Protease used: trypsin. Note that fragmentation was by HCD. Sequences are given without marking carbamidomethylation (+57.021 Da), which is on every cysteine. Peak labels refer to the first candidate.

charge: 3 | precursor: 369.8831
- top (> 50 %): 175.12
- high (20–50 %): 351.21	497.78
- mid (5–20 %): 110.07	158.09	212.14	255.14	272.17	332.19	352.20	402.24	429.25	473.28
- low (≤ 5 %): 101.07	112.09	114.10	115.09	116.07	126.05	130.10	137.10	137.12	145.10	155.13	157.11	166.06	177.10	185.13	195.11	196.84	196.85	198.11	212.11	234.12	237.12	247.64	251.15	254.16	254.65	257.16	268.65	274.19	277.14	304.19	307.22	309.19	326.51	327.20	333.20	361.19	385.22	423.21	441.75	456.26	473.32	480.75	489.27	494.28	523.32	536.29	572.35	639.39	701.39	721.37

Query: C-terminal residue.
Arginine, R.

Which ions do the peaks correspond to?
y1+ = 175.12; y8++ = 497.78; y8+++ = 332.19; y7++ = 429.25; y4+ = 473.28; y1-NH3+ = 158.09; H immonium = 110.07; y3+ = 402.24; y8-NH3++ = 489.27; y6+ = 701.39; R-NH3 immonium = 112.09; y2+ = 274.19; y1-H2O+ = 157.11; y5+ = 572.35; b4++ = 268.65; y4-NH3+ = 456.26; Q immonium = 101.07; y3-NH3+ = 385.22; y2-NH3+ = 257.16; b2+ = 251.15; b4+ = 536.29; int HRE = 423.21

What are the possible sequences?
  LHREVAQVR | 99%